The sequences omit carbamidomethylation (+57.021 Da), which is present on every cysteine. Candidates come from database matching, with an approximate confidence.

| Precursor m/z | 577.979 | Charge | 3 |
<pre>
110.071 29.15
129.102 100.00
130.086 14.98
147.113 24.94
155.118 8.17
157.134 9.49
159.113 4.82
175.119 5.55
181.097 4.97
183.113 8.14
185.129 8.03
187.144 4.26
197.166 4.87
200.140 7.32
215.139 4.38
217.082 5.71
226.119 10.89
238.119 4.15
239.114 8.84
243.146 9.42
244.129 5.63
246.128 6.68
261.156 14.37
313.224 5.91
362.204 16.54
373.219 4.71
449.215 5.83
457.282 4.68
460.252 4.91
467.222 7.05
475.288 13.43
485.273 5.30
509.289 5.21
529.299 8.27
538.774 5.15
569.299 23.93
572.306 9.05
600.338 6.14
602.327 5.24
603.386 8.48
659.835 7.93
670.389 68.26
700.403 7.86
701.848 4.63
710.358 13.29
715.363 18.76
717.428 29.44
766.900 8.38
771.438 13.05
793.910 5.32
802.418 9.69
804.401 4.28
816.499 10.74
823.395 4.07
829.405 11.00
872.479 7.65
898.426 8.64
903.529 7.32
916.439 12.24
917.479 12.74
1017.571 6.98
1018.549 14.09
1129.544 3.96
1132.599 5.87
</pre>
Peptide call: KALTDADNSVNKLTNK (confidence 99%)
Theoretical neutral mass: 1730.9163 Da
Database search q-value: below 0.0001
Protein match: Laminin subunit alpha-3 (LAMA3, Q16787)
Protein positions: 2330-2345
Protein's organism: Homo sapiens
Fragment annotation:
<pre>
110.071 29.15 = unknown
129.102 100.00 = y1-H2O+
130.086 14.98 = y1-NH3+
147.113 24.94 = y1+
155.118 8.17 = unknown
157.134 9.49 = internal-AL-CO
159.113 4.82 = unknown
175.119 5.55 = unknown
181.097 4.97 = unknown
183.113 8.14 = b2-NH3+
185.129 8.03 = internal-AL
187.144 4.26 = internal-LT-CO
197.166 4.87 = unknown
200.140 7.32 = b2+
215.139 4.38 = internal-LT
217.082 5.71 = internal-TD
226.119 10.89 = unknown
238.119 4.15 = unknown
239.114 8.84 = unknown
243.146 9.42 = y2-H2O+
244.129 5.63 = y2-NH3+
246.128 6.68 = unknown
261.156 14.37 = y2+
313.224 5.91 = b3+
362.204 16.54 = y3+
373.219 4.71 = unknown
449.215 5.83 = unknown
457.282 4.68 = y4-H2O+
460.252 4.91 = unknown
467.222 7.05 = unknown
475.288 13.43 = y4+
485.273 5.30 = unknown
509.289 5.21 = y9++
529.299 8.27 = b5+
538.774 5.15 = unknown
569.299 23.93 = unknown
572.306 9.05 = p-NH3+++
600.338 6.14 = b6+
602.327 5.24 = y11++
603.386 8.48 = y5+
659.835 7.93 = y12++
670.389 68.26 = unknown
700.403 7.86 = y6-NH3+
701.848 4.63 = y13-NH3++
710.358 13.29 = y13++
715.363 18.76 = b7+
717.428 29.44 = y6+
766.900 8.38 = y14++
771.438 13.05 = unknown
793.910 5.32 = y15-NH3++
802.418 9.69 = y15++
804.401 4.28 = unknown
816.499 10.74 = y7+
823.395 4.07 = unknown
829.405 11.00 = b8+
872.479 7.65 = unknown
898.426 8.64 = b9-H2O+
903.529 7.32 = y8+
916.439 12.24 = b9+
917.479 12.74 = unknown
1017.571 6.98 = y9+
1018.549 14.09 = unknown
1129.544 3.96 = b11+
1132.599 5.87 = y10+
</pre>

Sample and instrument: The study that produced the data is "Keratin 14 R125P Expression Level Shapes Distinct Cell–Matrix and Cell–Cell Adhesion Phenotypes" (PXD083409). The sample material stems from Homo sapiens. The sample: material: integrin adhesion complexes from keratinocytes; time: 72 h culture; extract: DTBP-crosslinked integrin adhesion complex isolation, in-gel trypsin digestion. The digestion used trypsin. Tandem mass spectra were obtained on Q Exactive HF.